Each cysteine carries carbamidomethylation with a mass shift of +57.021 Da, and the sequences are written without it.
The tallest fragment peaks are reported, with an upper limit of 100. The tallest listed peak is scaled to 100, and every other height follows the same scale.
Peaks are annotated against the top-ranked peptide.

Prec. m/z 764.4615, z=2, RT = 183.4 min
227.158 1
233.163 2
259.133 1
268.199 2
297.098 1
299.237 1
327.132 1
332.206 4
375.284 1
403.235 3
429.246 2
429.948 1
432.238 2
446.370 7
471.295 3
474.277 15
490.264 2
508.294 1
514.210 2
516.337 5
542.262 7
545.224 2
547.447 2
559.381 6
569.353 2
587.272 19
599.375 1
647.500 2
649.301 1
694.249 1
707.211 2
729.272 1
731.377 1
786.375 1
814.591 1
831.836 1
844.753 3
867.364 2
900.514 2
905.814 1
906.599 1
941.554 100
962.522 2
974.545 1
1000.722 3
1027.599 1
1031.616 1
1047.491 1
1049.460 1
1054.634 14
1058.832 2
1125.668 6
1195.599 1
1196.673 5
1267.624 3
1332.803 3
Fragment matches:
mz,ion
941.554,y8
471.295,y8++
1054.634,y9
1125.668,y10
1196.673,y11
332.206,b3
403.235,b4
474.277,b5
569.353,b6-H2O
233.163,a2
Peptide call: FLAAAIPLWIVASR (prob. 90%)
Bond coverage: 4 of 13 | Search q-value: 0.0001

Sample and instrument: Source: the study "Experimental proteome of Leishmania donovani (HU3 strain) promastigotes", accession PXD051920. The sample was prepared from Leishmania donovani. Experimental condition: strain: HU3; material: promastigote cells; time: mid-logarithmic growth phase; medium: RPMI with 10% fetal bovine serum and hemin. Cleaved with trypsin. Instrument = LTQ Orbitrap Velos.